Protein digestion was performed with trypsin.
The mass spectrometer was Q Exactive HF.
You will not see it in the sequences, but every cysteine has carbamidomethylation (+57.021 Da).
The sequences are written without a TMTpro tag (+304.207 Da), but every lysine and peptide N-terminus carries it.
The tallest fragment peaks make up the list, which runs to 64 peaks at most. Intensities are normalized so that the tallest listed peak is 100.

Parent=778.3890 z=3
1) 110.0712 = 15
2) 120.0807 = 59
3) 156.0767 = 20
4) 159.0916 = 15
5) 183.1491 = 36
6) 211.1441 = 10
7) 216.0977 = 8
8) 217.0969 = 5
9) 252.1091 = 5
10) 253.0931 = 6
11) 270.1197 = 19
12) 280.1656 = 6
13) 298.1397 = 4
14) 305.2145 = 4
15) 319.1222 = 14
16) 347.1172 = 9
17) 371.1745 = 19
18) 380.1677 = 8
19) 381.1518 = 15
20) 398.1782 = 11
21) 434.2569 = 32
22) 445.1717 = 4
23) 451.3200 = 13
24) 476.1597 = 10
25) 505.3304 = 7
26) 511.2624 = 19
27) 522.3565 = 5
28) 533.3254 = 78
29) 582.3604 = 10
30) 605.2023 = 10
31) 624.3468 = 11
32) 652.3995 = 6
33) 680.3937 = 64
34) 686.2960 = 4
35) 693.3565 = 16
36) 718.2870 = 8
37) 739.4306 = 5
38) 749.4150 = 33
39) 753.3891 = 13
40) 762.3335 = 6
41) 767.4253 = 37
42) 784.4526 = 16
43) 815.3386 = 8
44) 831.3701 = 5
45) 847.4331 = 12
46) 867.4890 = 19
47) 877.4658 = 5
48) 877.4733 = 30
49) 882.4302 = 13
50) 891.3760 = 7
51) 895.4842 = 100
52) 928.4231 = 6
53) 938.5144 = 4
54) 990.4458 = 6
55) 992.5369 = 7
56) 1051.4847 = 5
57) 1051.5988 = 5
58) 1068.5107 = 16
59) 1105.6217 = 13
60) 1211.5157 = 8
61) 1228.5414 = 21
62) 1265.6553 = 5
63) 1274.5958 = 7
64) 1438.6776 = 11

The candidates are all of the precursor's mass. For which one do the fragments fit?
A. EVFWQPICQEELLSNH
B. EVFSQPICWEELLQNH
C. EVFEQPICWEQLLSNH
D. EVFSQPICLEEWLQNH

Candidate B, EVFSQPICWEELLQNH.

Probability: 99%
Fragment assignments:
- 110.0712: Imm-H
- 120.0807: Imm-F
- 156.0767: y1
- 159.0916: Imm-W
- 183.1491: internal PI-CO
- 211.1441: internal PI
- 216.0977: internal SQ
- 252.1091: y2-H2O
- 253.0931: y2-NH3
- 270.1197: y2
- 305.2145: tag ion
- 319.1222: internal CW-CO
- 347.1172: internal CW
- 371.1745: internal PIC
- 380.1677: y3-H2O
- 381.1518: y3-NH3
- 398.1782: y3
- 434.2569: b1
- 445.1717: internal WEE
- 476.1597: internal CWE
- 505.3304: a2
- 511.2624: y4
- 533.3254: b2
- 605.2023: internal CWEE
- 624.3468: y5
- 652.3995: a3
- 680.3937: b3
- 686.2960: internal PICWE
- 739.4306: a4
- 749.4150: b4-H2O
- 753.3891: y6
- 767.4253: b4
- 815.3386: internal PICWEE
- 867.4890: a5
- 877.4733: b5-H2O
- 882.4302: y7
- 895.4842: b5
- 992.5369: b6
- 1051.4847: y8-NH3
- 1068.5107: y8
- 1105.6217: b7
- 1211.5157: y9-NH3
- 1228.5414: y9
- 1265.6553: b8
- 1438.6776: y11